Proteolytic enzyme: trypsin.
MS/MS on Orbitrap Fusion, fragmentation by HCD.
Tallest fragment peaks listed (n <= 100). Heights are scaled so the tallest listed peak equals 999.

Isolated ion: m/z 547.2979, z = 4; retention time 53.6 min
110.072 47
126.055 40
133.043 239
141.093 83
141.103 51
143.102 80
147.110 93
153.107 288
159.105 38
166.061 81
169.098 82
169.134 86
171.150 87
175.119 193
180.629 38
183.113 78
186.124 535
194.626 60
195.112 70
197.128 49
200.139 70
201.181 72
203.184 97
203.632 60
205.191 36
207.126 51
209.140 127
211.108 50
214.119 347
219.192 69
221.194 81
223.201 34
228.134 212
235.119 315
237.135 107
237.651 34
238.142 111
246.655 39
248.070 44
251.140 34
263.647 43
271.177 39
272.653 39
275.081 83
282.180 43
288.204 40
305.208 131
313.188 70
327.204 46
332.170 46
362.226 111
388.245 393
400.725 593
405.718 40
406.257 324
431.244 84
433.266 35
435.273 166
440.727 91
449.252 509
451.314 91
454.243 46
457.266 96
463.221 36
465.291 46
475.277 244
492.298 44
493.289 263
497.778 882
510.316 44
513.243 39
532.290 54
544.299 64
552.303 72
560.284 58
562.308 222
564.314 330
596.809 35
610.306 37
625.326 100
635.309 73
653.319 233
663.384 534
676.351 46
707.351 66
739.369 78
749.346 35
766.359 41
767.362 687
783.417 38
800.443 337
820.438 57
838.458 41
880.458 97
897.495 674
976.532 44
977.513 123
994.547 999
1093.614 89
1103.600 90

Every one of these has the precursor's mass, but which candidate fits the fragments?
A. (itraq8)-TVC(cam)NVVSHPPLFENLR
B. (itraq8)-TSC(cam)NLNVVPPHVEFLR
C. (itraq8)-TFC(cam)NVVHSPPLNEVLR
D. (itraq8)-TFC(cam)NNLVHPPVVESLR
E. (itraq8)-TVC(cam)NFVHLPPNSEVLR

Option B.

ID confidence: almost certain
Fragment matches: [(175.119, "y1"), (288.204, "y2"), (435.273, "y3"), (564.314, "y4"), (663.384, "y5"), (800.443, "y6"), (400.725, "y6^2+"), (897.495, "y7"), (449.252, "y7^2+"), (994.547, "y8"), (497.778, "y8^2+"), (1093.614, "y9"), (406.257, "b1"), (493.289, "b2"), (653.319, "b3"), (767.362, "b4"), (880.458, "b5"), (271.177, "y2-17"), (783.417, "y6-17"), (976.532, "y8-18"), (977.513, "y8-17"), (475.277, "b2-18"), (635.309, "b3-18"), (625.326, "a3"), (739.369, "a4"), (169.134, "internal-VP-28"), (186.124, "internal-NV-28"), (195.112, "internal-PP"), (197.128, "internal-VP"), (200.139, "internal-NL-28"), (207.126, "internal-PH-28"), (209.140, "internal-HV-28"), (214.119, "internal-NV"), (228.134, "internal-NL"), (235.119, "internal-PH"), (237.135, "internal-HV"), (248.070, "internal-SC(cam)"), (275.081, "internal-C(cam)N"), (313.188, "internal-NVV"), (327.204, "internal-LNV"), (332.170, "internal-PPH"), (431.244, "internal-VPPH"), (513.243, "internal-HVEF"), (560.284, "internal-PPHVE"), (707.351, "internal-PPHVEF"), (110.072, "imm. H"), (133.043, "imm. C(cam)")]